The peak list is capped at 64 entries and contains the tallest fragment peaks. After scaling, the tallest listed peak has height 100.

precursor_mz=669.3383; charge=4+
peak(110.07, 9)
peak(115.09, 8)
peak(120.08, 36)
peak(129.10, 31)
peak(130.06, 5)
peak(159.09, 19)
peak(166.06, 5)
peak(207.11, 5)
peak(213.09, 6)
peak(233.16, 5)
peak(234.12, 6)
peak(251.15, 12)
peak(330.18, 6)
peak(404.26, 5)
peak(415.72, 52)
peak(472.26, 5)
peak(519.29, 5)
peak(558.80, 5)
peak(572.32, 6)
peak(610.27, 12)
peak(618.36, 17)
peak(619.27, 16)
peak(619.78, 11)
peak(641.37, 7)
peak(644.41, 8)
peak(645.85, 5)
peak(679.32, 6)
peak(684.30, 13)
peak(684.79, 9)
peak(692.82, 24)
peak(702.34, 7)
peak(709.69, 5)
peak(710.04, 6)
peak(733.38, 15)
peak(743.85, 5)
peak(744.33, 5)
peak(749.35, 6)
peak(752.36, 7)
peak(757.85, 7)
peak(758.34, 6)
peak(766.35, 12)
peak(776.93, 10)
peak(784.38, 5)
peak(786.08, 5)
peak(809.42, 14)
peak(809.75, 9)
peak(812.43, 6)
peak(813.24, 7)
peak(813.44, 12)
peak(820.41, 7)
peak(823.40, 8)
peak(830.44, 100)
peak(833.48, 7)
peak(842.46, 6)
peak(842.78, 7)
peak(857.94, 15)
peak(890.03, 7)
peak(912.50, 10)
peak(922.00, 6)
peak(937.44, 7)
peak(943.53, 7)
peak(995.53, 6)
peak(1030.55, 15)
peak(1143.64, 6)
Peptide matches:
  IHDKEEANWNFFLSLPDVDRTK | 99%
Formula: C121H180N32O37 | Share of listed intensity explained: 62% | Backbone bonds with an ion: 13 of 21 | Protein: Pyruvate flavodoxin/ferredoxin oxidoreductase domain protein (Amuc_0799, B2UQ98) | Species: Akkermansia muciniphila | Residues whose order the peaks leave open: I1-H2, D3-E6, W9-F11, R20-K22
What each peak is:
peak(110.07, 9) <Imm-H>
peak(115.09, 8) <unknown>
peak(120.08, 36) <Imm-F>
peak(129.10, 31) <y1-H2O>
peak(130.06, 5) <unknown>
peak(159.09, 19) <Imm-W>
peak(166.06, 5) <unknown>
peak(207.11, 5) <unknown>
peak(213.09, 6) <internal-PD>
peak(233.16, 5) <unknown>
peak(234.12, 6) <unknown>
peak(251.15, 12) <b2>
peak(330.18, 6) <unknown>
peak(404.26, 5) <y3>
peak(415.72, 52) <y7++>
peak(472.26, 5) <y8++>
peak(519.29, 5) <y4>
peak(558.80, 5) <unknown>
peak(572.32, 6) <y10++>
peak(610.27, 12) <b10-H2O++>
peak(618.36, 17) <y5>
peak(619.27, 16) <unknown>
peak(619.78, 11) <unknown>
peak(641.37, 7) <unknown>
peak(644.41, 8) <unknown>
peak(645.85, 5) <y11++>
peak(679.32, 6) <unknown>
peak(684.30, 13) <b11-NH3++>
peak(684.79, 9) <unknown>
peak(692.82, 24) <b11++>
peak(702.34, 7) <unknown>
peak(709.69, 5) <unknown>
peak(710.04, 6) <unknown>
peak(733.38, 15) <y6>
peak(743.85, 5) <unknown>
peak(744.33, 5) <unknown>
peak(749.35, 6) <unknown>
peak(752.36, 7) <b6>
peak(757.85, 7) <b12-NH3++>
peak(758.34, 6) <unknown>
peak(766.35, 12) <b12++>
peak(776.93, 10) <unknown>
peak(784.38, 5) <unknown>
peak(786.08, 5) <unknown>
peak(809.42, 14) <unknown>
peak(809.75, 9) <unknown>
peak(812.43, 6) <y7-H2O>
peak(813.24, 7) <unknown>
peak(813.44, 12) <unknown>
peak(820.41, 7) <unknown>
peak(823.40, 8) <b7>
peak(830.44, 100) <y7>
peak(833.48, 7) <unknown>
peak(842.46, 6) <unknown>
peak(842.78, 7) <unknown>
peak(857.94, 15) <unknown>
peak(890.03, 7) <unknown>
peak(912.50, 10) <unknown>
peak(922.00, 6) <unknown>
peak(937.44, 7) <b8>
peak(943.53, 7) <y8>
peak(995.53, 6) <unknown>
peak(1030.55, 15) <y9>
peak(1143.64, 6) <y10>

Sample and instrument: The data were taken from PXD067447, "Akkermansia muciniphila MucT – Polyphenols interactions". The sample material stems from Akkermansia muciniphila ATCC BAA-835. Recorded for this sample: strain: MucT (ATCC BAA-835); material: cells; medium: basal medium; treatment: vehicle control; time: 21 h. Protease: trypsin. Acquisition details: instrument Orbitrap Exploris 480, fragmentation HCD.